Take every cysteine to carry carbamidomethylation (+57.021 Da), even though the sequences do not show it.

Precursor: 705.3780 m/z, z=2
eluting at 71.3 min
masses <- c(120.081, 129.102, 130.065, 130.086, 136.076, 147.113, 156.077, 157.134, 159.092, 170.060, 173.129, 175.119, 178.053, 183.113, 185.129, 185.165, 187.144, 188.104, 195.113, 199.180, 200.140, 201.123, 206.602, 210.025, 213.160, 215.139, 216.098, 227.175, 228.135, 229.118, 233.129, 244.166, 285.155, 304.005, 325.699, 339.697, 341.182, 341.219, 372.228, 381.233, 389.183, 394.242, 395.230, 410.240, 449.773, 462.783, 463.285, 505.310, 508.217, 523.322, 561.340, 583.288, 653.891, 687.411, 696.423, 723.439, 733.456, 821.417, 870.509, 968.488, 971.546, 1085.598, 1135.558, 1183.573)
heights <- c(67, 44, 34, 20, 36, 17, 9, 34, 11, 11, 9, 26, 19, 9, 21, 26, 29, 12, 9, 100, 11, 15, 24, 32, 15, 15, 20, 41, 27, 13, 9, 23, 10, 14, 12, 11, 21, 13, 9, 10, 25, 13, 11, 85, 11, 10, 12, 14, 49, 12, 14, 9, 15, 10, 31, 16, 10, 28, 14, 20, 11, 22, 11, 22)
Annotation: Imm-F = 120.081 | y1-H2O = 129.102 | y1-NH3 = 130.086 | y1 = 147.113 | internal SI-CO = 173.129 | internal SI-H2O = 183.113 | internal NT-CO = 188.104 | a2 = 199.180 | internal IN-CO = 200.140 | internal SI = 201.123 | internal NT = 216.098 | b2 = 227.175 | internal IN = 228.135 | y2 = 244.166 | b3 = 341.219 | y4-H3PO4 = 410.240 | y4 = 508.217 | y5-H3PO4 = 523.322 | y10-H2O²⁺ = 583.288 | y7-H3PO4 = 723.439 | y7 = 821.417 | y8-H3PO4 = 870.509 | y8 = 968.488 | y10-H3PO4 = 1085.598 | y10 = 1183.573
Shortlist: {"IINTFSILPS[Phospho]PK": "almost certain"}
Molecular formula: C63H105N14O20P | Share of listed intensity explained: 52% | Bonds covered: 7 of 11 | Stretches of unproven order: S6-L8, P9-S10

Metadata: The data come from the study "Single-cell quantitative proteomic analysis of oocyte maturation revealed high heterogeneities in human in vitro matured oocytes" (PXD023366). The sample analysed here came from Homo sapiens. The protease here was trypsin. MS2 spectra: HCD, acquired on Q Exactive HF.